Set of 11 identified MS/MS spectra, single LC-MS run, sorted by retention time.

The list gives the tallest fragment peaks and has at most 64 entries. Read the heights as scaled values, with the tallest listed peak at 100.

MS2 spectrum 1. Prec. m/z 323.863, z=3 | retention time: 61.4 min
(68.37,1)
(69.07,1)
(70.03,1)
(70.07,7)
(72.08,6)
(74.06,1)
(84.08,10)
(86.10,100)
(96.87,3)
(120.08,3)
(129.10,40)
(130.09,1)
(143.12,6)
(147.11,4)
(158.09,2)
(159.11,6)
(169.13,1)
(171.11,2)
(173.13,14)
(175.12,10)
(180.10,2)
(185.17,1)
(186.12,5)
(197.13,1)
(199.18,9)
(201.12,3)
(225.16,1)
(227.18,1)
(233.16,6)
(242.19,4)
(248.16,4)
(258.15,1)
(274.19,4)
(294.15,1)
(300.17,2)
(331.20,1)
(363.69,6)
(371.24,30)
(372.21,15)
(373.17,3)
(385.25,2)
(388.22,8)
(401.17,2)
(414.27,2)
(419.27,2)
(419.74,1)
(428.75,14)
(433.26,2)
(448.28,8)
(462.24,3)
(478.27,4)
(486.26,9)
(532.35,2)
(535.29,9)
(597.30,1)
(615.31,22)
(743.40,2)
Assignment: LLKEDPVR (confident)
Ions assigned:
- 70.07: imm. P
- 72.08: imm. V
- 84.08: imm. K-NH3
- 86.10: imm. L/I
- 158.09: y1-NH3
- 169.13: b3-H2O²⁺
- 175.12: y1
- 186.12: y3²⁺
- 197.13: int. PV
- 199.18: a2
- 227.18: b2
- 242.19: int. LK
- 258.15: int. KE
- 274.19: y2
- 300.17: b5²⁺
- 363.69: y6-NH3²⁺
- 371.24: y3
- 372.21: y6²⁺
- 373.17: int. KED
- 419.74: y7-H2O²⁺
- 428.75: y7²⁺
- 597.30: y5-H2O
- 615.31: y5
- 743.40: y6

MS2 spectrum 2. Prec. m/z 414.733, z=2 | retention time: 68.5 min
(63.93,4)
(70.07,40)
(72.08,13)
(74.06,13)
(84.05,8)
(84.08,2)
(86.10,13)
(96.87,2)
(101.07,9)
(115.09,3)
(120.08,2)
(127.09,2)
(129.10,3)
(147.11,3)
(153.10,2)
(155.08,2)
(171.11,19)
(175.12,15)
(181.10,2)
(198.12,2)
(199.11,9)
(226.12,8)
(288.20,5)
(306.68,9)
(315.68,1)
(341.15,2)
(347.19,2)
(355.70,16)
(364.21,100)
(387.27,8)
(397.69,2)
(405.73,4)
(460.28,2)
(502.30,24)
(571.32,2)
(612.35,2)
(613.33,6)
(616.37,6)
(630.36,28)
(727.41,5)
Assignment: TPQDVLR (confident)
Ions assigned:
- 70.07: imm. P
- 72.08: imm. V
- 74.06: a1
- 84.05: imm. Q-NH3
- 86.10: imm. L/I
- 101.07: imm. Q
- 171.11: a2
- 175.12: y1
- 181.10: b2-H2O
- 198.12: int. PQ-CO
- 199.11: b2
- 226.12: int. PQ
- 288.20: y2
- 306.68: y5-H2O²⁺
- 315.68: y5²⁺
- 341.15: int. PQD
- 355.70: y6-NH3²⁺
- 364.21: y6²⁺
- 387.27: y3
- 405.73: p-H2O²⁺
- 502.30: y4
- 612.35: y5-H2O
- 613.33: y5-NH3
- 630.36: y5
- 727.41: y6

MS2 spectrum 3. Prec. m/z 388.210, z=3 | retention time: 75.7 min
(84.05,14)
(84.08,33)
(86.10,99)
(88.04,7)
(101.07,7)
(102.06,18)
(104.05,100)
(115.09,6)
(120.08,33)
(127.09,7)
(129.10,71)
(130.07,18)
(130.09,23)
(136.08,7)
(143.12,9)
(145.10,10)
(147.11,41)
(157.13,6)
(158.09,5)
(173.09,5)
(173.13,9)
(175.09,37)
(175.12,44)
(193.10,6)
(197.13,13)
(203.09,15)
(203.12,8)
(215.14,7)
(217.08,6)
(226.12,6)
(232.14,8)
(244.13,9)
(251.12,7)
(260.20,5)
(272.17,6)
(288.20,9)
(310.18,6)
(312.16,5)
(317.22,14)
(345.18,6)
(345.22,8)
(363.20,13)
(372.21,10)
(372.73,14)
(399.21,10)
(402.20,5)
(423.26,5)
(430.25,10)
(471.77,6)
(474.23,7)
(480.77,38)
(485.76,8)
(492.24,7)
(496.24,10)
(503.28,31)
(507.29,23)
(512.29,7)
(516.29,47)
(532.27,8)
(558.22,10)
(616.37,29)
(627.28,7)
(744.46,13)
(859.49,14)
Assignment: MATDKLGEGIK (confident)
Ions assigned:
- 84.05: imm. E-H2O
- 84.08: imm. K-NH3
- 86.10: imm. L/I
- 88.04: imm. D
- 102.06: imm. E
- 104.05: imm. M
- 129.10: y1-H2O
- 130.09: y1-NH3
- 145.10: int. AT-CO
- 147.11: y1
- 173.09: int. AT
- 175.09: a2
- 203.09: b2
- 217.08: int. TD
- 244.13: int. DK
- 260.20: y2
- 317.22: y3
- 345.18: int. TDK
- 372.73: y7²⁺
- 430.25: y8²⁺
- 471.77: y9-H2O²⁺
- 480.77: y9²⁺
- 503.28: y5
- 507.29: y10-H2O²⁺
- 516.29: y10²⁺
- 616.37: y6
- 744.46: y7
- 859.49: y8

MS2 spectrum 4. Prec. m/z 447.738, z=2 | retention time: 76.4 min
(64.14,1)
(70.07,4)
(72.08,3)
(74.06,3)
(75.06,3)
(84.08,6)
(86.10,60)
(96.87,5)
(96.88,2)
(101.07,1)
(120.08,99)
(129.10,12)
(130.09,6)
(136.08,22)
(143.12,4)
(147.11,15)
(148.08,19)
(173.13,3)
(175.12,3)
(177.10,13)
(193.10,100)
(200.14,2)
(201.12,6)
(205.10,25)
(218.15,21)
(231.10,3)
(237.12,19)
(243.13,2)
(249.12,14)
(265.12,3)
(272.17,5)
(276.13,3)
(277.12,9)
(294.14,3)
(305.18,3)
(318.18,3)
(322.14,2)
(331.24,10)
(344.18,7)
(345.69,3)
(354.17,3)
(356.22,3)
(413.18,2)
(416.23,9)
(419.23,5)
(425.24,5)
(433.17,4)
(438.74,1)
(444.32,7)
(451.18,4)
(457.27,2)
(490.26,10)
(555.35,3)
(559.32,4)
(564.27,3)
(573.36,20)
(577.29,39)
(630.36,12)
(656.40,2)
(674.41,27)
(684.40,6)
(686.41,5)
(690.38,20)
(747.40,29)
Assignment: FGLSANSAK (confident)
Ions assigned:
- 84.08: imm. K-NH3
- 86.10: imm. L/I
- 120.08: imm. F
- 129.10: y1-H2O
- 130.09: y1-NH3
- 147.11: y1
- 177.10: a2
- 200.14: y2-H2O
- 201.12: y2-NH3
- 205.10: b2
- 218.15: y2
- 237.12: y5-NH3²⁺
- 305.18: y3
- 318.18: b3
- 345.69: y7²⁺
- 419.23: y4
- 438.74: p-H2O²⁺
- 490.26: y5
- 577.29: y6
- 690.38: y7
- 747.40: y8

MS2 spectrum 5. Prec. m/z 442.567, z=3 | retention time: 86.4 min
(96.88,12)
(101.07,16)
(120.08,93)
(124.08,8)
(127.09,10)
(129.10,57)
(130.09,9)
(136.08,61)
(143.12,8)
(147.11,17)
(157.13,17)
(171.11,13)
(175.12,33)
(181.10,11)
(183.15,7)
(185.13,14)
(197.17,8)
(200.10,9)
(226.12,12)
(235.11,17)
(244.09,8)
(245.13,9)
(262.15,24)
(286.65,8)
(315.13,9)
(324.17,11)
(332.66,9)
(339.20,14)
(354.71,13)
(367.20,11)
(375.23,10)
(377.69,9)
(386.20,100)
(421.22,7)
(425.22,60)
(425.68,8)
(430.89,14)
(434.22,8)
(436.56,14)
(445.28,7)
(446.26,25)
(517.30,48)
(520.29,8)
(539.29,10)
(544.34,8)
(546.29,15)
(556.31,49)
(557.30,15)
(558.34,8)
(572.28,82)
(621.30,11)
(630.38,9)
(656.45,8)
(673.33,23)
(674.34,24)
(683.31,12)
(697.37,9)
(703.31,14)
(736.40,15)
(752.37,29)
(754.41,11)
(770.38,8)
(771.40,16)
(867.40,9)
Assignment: KLAQDPTFYSR (confident)
Ions assigned:
- 101.07: imm. Q
- 120.08: imm. F
- 136.08: imm. Y
- 157.13: int. LA-CO
- 175.12: y1
- 185.13: int. LA
- 200.10: int. AQ
- 244.09: int. QD
- 245.13: y2-NH3
- 262.15: y2
- 286.65: y4²⁺
- 425.22: y3
- 436.56: p-H2O³⁺
- 539.29: b5-NH3
- 556.31: b5
- 572.28: y4
- 673.33: y5
- 736.40: b7-H2O
- 752.37: y6-H2O
- 754.41: b7
- 770.38: y6
- 867.40: y7-H2O
Likely interfering peptide: LPQLEER, charge 2, m/z 442.75; its peaks: b3 339.20, y4 546.29, y5 674.34, y6 771.40

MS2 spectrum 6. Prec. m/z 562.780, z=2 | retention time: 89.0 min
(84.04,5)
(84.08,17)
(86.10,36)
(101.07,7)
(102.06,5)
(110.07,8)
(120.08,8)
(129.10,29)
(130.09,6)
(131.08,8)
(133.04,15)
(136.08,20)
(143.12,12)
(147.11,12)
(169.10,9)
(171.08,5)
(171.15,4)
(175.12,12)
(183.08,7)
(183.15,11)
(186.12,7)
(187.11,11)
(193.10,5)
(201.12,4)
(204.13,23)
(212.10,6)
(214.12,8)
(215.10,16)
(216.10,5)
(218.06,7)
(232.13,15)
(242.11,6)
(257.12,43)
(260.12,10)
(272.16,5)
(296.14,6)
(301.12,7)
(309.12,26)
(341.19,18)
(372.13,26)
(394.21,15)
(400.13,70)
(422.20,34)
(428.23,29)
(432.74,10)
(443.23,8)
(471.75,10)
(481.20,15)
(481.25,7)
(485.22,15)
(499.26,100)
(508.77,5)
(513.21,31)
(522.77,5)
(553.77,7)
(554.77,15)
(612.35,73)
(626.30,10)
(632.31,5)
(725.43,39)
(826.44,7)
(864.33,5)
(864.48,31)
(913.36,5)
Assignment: [Gln->pyro-Glu]-QAGC[Carbamidomethyl]LIASHGK (confident)
Ions assigned:
- 84.04: a1
- 84.08: imm. K-NH3
- 86.10: imm. L/I
- 101.07: imm. Q
- 110.07: imm. H
- 129.10: y1-H2O
- 130.09: y1-NH3
- 133.04: imm. C(cam)
- 147.11: y1
- 183.08: b2
- 186.12: y2-H2O
- 187.11: y2-NH3
- 204.13: y2
- 212.10: a3
- 218.06: int. GC[Carbamidomethyl]
- 272.16: int. IAS
- 296.14: int. ASH
- 341.19: y3
- 372.13: a4
- 400.13: b4
- 428.23: y4
- 443.23: y8²⁺
- 471.75: y9²⁺
- 481.25: y5-H2O
- 485.22: a5
- 499.26: y5
- 513.21: b5
- 553.77: p-H2O²⁺
- 612.35: y6
- 626.30: b6
- 725.43: y7

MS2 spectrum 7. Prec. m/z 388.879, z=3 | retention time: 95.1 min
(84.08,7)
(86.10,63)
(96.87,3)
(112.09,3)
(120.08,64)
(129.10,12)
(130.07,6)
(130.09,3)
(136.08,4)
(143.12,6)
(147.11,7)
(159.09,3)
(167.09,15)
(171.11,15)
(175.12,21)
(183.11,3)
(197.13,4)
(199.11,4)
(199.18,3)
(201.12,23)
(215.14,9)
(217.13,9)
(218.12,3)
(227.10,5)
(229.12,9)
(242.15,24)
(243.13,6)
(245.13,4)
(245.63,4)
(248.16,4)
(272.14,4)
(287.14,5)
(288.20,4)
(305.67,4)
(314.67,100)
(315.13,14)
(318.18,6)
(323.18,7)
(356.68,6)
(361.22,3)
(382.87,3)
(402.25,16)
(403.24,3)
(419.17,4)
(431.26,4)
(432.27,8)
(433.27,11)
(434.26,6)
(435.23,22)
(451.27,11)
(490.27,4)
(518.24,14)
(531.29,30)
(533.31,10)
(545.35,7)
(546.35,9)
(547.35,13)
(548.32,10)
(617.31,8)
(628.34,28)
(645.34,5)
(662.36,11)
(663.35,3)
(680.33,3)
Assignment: RDM[Oxidation]VVLPYR (confident)
Ions assigned:
- 86.10: imm. L/I
- 112.09: imm. R-NH3
- 136.08: imm. Y
- 175.12: y1
- 218.12: y3²⁺
- 272.14: b2
- 419.17: b3
- 435.23: y3
- 518.24: b4
- 531.29: y4-NH3
- 548.32: y4
- 617.31: b5

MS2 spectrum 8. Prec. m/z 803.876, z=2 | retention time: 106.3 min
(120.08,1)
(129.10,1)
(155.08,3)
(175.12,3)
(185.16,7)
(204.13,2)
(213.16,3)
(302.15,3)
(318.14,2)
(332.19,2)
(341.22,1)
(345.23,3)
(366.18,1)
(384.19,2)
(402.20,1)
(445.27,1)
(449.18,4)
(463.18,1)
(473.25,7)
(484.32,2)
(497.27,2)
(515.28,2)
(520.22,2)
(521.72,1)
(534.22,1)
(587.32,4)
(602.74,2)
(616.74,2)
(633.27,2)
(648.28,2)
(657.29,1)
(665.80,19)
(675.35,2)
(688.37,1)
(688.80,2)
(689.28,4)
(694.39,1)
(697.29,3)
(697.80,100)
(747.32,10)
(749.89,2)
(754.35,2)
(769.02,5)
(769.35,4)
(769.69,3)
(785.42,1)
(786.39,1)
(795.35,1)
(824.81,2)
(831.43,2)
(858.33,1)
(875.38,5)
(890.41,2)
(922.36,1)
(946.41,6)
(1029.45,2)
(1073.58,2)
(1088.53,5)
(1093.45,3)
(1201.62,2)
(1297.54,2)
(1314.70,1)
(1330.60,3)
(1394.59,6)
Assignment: VIPGFM[Oxidation]AQGGC[Carbamidomethyl]PNSR (confident)
Ions assigned:
- 120.08: imm. F
- 155.08: int. PG
- 175.12: y1
- 185.16: a2
- 213.16: b2
- 302.15: int. PGF
- 449.18: int. PGFM[Oxidation]
- 473.25: y4
- 520.22: int. PGFM[Oxidation]A
- 633.27: y5
- 648.28: int. PGFM[Oxidation]AQ
- 665.80: y13-CH4SO²⁺
- 688.80: y13-H2O²⁺
- 689.28: y13-NH3²⁺
- 697.80: y13²⁺
- 747.32: y7
- 754.35: y14²⁺
- 875.38: y8
- 946.41: y9
- 1093.45: y10
- 1297.54: y12
- 1330.60: y13-CH4SO
- 1394.59: y13

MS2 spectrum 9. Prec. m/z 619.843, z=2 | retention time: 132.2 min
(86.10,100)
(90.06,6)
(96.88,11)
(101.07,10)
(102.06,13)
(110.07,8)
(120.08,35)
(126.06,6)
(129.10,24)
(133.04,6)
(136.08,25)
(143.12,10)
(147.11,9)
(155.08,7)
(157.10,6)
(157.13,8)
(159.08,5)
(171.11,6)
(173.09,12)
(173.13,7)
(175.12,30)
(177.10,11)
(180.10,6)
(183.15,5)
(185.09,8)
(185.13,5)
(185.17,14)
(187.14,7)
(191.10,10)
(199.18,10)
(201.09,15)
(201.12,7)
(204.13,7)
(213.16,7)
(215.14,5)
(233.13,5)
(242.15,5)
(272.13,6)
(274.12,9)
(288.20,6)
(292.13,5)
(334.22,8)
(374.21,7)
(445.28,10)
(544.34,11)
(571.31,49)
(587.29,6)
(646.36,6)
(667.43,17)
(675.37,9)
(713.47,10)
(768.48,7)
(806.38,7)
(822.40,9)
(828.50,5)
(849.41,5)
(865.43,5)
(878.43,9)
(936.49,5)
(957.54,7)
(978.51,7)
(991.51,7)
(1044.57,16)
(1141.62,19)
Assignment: PPSEDAQLLLR (confident)
Ions assigned:
- 86.10: imm. L/I
- 101.07: imm. Q
- 102.06: imm. E
- 175.12: y1
- 177.10: b2-H2O
- 288.20: y2
- 571.31: y10²⁺
- 713.47: y6
- 957.54: y8
- 1044.57: y9
- 1141.62: y10

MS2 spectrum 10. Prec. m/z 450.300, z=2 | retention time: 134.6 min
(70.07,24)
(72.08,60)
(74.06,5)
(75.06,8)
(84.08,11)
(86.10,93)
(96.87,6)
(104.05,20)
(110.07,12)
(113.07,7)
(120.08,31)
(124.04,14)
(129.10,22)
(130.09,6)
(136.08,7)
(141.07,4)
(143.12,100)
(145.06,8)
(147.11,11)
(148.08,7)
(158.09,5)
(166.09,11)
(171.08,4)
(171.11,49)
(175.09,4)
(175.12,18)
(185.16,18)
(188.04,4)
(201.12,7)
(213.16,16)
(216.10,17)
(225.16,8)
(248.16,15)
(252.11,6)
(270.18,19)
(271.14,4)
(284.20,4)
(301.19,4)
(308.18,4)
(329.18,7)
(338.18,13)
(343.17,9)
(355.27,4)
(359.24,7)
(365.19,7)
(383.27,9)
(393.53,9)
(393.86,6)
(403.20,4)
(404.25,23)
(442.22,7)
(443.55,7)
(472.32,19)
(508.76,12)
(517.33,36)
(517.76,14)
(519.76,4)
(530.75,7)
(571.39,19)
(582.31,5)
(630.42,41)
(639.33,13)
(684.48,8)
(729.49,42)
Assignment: GIVLIGVTK (confident)
Ions assigned:
- 72.08: imm. V
- 74.06: imm. T
- 84.08: imm. K-NH3
- 86.10: imm. L/I
- 129.10: y1-H2O
- 130.09: y1-NH3
- 143.12: a2
- 147.11: y1
- 171.11: b2
- 185.16: int. IV-CO
- 201.12: int. VT
- 213.16: int. IV
- 248.16: y2
- 270.18: b3
- 284.20: int. LIG
- 355.27: a4
- 383.27: b4
- 404.25: y4
- 517.33: y5
- 630.42: y6
- 729.49: y7

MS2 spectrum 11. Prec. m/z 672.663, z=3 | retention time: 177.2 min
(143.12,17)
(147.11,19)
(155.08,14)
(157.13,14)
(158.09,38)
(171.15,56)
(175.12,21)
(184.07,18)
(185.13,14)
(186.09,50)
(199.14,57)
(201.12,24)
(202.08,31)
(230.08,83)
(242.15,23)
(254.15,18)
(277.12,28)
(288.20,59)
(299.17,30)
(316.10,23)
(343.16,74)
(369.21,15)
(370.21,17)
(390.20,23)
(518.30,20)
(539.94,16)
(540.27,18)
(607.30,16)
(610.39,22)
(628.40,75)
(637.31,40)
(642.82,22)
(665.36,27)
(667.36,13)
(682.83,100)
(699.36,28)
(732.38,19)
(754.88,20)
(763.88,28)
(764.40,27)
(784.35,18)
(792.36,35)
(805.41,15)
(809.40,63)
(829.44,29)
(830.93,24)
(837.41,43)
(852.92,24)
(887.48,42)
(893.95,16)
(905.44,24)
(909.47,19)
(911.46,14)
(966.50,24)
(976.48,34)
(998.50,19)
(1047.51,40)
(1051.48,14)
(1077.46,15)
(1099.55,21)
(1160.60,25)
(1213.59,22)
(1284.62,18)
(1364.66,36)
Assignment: NDLFELANTSM[Oxidation]VFGDAKK (confident)
Ions assigned:
- 147.11: y1
- 202.08: a2
- 230.08: b2
- 299.17: int. LAN
- 343.16: b3
- 390.20: int. LFE
- 518.30: y5
- 607.30: y11²⁺
- 642.82: y12²⁺
- 665.36: y6
- 667.36: y13-CH4SO²⁺
- 699.36: y13²⁺
- 754.88: y14-H2O²⁺
- 763.88: y14²⁺
- 805.41: y15-CH4SO²⁺
- 837.41: y15²⁺
- 893.95: y16²⁺
- 911.46: y8
- 998.50: y9
- 1099.55: y10
- 1213.59: y11
- 1284.62: y12

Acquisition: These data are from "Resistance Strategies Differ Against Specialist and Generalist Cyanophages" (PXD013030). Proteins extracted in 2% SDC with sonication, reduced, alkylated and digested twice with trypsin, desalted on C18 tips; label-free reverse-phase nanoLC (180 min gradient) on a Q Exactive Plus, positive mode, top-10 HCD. Sample conditions: organism: Synechococcus; treatment: cyanophage infection. The peptides result from digestion with trypsin. The technique used to fragment the peptides was HCD.